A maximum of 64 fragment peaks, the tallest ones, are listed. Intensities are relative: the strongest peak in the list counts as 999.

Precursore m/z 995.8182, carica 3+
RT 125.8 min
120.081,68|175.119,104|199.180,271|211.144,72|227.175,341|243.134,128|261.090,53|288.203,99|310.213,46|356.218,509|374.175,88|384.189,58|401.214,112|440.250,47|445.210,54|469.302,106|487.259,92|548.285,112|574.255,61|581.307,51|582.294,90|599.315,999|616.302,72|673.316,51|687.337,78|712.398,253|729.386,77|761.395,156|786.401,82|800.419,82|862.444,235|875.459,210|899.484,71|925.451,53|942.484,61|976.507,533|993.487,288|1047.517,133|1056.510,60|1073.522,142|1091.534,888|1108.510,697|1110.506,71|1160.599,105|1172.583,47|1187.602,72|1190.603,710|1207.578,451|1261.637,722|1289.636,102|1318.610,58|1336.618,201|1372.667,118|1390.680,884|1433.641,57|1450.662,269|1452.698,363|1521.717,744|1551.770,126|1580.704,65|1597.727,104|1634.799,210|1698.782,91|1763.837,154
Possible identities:
1) LLEVSNNTAMLTTFNEVDMTNVMELR	0.99
Calculated mass: 2984.4293 Da; Error: +1.2 ppm; Cleavages seen: 16 of 25; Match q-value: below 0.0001; From protein: Dihydrolipoyllysine-residue succinyltransferase component of 2-oxoglutarate dehydrogenase complex (odhB, Q99U75); Position in protein: 207-232; Measured neutral mass: 2984.433 Da; Residues the ladder does not order: V4-A9, L11-T12, N21-V22, M23-E24
Peaks accounted for:
1108.510 → y9
356.218 → b3
1207.578 → y10
227.175 → b2
993.487 → y8
199.180 → a2
1450.662 → y12
862.444 → y7
1336.618 → y11
761.395 → y6
1073.522 → b10
548.285 → y4
1597.727 → y13
175.119 → y1
288.203 → y2
1698.782 → y14
374.175 → int MEL
120.081 → imm(F)
1580.704 → y13-NH3
942.484 → b9
1056.510 → b10-NH3
1318.610 → y11-H2O
1433.641 → y12-NH3
925.451 → b9-NH3
Likely interfering peptide: TGAPLVYELTDDLEVIDK [z=2] - b5 440.250, y9 1047.517, y10 1160.599, y12 1452.698, y13 1551.770

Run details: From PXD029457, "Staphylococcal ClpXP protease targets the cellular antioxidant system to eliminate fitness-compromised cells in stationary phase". Origin (species): Staphylococcus aureus. Digestion: trypsin. Recorded on Orbitrap Fusion Lumos.